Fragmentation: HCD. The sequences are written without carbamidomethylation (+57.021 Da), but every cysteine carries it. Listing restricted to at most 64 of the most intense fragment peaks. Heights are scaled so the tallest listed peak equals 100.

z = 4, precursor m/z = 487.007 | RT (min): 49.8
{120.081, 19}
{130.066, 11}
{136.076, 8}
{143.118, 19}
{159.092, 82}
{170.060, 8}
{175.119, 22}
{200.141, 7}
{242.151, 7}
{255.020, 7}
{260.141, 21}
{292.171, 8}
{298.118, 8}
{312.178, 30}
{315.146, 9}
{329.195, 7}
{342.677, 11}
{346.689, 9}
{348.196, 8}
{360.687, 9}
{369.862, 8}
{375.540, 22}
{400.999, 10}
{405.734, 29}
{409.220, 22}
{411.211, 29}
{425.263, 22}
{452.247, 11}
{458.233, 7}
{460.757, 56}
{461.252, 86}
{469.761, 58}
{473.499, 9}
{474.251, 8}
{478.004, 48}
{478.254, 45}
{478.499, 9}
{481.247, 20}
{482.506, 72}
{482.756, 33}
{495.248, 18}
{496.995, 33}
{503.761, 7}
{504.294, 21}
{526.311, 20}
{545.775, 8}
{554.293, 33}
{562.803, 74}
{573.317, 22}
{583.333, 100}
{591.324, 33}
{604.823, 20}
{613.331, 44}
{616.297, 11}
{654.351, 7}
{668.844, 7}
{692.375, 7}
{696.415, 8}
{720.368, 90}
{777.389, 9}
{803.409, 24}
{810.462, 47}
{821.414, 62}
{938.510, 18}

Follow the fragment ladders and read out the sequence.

The precursor's neutral mass is 1943.999 Da, given m/z 487.007 and charge 4+.

y series read C-terminus first; origin at water plus a proton (19.018):
y1 175.119: +156.101 = R
y2 312.178: +137.059 = H
y3 425.263: +113.085 = L/I
y4 526.311: +101.048 = T
y5 583.333: +57.022 = G
y6 696.415: +113.082 = L/I
y7 810.462: +114.047 = N
y8 938.510: +128.048 = Q
End of the y ladder to MH+: 1006.50 = an unresolved gap

The b ions, taken from the N-terminus, build up from a proton (1.007):
b(n) 504.294: +503.287 = an unresolved gap
b(n) 591.324: +87.030 = S
b(n) 720.368: +129.044 = E
b(n) 821.414: +101.046 = T

From b 821.414, y 938.510 and the neutral mass: 186.09 = W

Result: <gap 503.287>SETWQNLGTLHR, incomplete where a mass is shown. Each L may be isoleucine.

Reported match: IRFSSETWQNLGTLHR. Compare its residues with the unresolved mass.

- IRFS: calculated 503.286, observed 503.287
Its calculated mass is 1943.997 Da, and the precursor gives 1943.999.

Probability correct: 0.99
Identified fragments: 175.119 [y1], 312.178 [y2], 425.263 [y3], 526.311 [y4], 583.333 [y5], 292.171 [y5 2+], 696.415 [y6], 810.462 [y7], 405.734 [y7 2+], 938.510 [y8], 469.761 [y8 2+], 562.803 [y9 2+], 375.540 [y9 3+], 613.331 [y10 2+], 409.220 [y10 3+], 481.247 [y12 3+], 504.294 [b4], 591.324 [b5], 720.368 [b6], 360.687 [b6 2+], 821.414 [b7], 411.211 [b7 2+], 460.757 [y8-H2O 2+], 461.252 [y8-NH3 2+], 554.293 [y9-NH3 2+], 668.844 [y11-H2O 2+], 573.317 [b5-H2O], 803.409 [b7-H2O], 495.248 [b8-H2O 2+], 616.297 [b10-H2O 2+], 692.375 [a6], 482.506 [parent-H2O 4+], 482.756 [parent-NH3 4+], 315.146 [int(WQ)], 120.081 [F immonium], 159.092 [W immonium]